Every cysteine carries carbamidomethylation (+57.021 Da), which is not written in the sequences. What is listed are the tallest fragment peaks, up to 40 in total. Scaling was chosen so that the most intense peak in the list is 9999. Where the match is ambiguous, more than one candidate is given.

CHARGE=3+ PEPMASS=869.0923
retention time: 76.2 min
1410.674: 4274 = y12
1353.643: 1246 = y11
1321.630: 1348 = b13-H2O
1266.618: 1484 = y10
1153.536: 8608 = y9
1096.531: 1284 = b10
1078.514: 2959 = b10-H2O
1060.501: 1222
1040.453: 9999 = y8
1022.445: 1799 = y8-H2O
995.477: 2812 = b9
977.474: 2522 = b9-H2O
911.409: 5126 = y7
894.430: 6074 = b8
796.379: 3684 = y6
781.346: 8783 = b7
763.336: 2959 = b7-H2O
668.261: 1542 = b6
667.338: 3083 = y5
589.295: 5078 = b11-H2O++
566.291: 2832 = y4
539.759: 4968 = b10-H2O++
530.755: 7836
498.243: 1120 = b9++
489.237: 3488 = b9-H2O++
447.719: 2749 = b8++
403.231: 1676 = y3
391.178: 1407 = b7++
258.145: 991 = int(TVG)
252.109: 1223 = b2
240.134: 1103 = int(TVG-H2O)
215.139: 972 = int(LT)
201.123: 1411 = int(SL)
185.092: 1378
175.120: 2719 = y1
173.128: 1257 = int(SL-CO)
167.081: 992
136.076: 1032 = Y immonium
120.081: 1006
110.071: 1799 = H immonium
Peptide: HNVDDSLLTTVGSLLEDETYT(fo)VR 0.85
Modified residues: formylation on T21
Chemical formula: C111H177N29O43
Theoretical neutral mass: 2604.2555 Da
Explained intensity: 89%
Bond coverage: 17 of 22
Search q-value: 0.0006
Residues the ladder does not order: H1-N2, V3-S6, T21-V22

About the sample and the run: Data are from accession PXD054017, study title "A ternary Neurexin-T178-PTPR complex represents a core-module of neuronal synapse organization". The study's record names Mus musculus and Rattus norvegicus. enzyme=trypsin.